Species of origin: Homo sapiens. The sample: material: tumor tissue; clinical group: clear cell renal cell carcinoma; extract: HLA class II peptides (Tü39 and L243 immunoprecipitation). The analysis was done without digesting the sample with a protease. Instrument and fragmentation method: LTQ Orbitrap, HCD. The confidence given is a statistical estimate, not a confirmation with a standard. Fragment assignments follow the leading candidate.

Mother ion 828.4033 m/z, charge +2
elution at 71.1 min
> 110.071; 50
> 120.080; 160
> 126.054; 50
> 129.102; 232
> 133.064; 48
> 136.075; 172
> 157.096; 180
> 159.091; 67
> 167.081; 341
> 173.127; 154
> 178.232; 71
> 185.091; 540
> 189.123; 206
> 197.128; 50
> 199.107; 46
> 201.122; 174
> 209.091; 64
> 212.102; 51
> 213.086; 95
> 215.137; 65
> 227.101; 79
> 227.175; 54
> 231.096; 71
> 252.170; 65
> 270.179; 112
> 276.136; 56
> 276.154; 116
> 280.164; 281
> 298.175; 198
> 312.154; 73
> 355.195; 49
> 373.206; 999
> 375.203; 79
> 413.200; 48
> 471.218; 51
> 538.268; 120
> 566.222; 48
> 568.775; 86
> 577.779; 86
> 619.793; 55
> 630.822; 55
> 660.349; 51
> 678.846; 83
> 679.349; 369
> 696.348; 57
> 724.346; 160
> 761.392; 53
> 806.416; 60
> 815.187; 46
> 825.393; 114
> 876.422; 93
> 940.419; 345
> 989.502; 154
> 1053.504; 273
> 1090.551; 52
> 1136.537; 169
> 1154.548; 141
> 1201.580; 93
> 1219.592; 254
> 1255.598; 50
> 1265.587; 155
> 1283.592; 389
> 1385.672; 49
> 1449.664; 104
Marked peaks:
  189.123 y2 +IG
  276.154 y3 +S
  373.206 y4 +P
  276.136 b2 +KM[Oxidation]
  375.203 b3 +V
  538.268 b4 +Y
  724.346 b5 +W
  825.393 b6 +T
  940.419 b7 +D
  1053.504 b8 +I
  1154.548 b9 +T
  577.779 b9^2
  1283.592 b10 +E
  355.195 y4-18
  660.349 b5-64
  761.392 b6-64
  876.422 b7-64
  989.502 b8-64
  1090.551 b9-64
  1136.537 b9-18
  568.775 b9-18^2
  1219.592 b10-64
  1265.587 b10-18
  1449.664 b12-18
  696.348 a5
  1255.598 a10
  157.096 internal PS-28
  167.081 internal PS-18
  173.127 internal SI-28
  185.091 internal PS
  197.128 internal IT-18
  199.107 internal EP-28
  201.122 internal SI
  209.091 internal EP-18
  213.086 internal TE-18
  215.137 internal IT
  227.101 internal EP
  231.096 internal TE
  280.164 internal PSI-18
  298.175 internal PSI
  566.222 internal YWTD
  136.075 immonium Y
  159.091 immonium W
Rank 1: KM[Oxidation]VYWTDITEPSIG
Match probability: 99%
Modified residues: oxidation on M2 | Species: Homo sapiens | Stretches of unproven order: K1-M2, I13-G14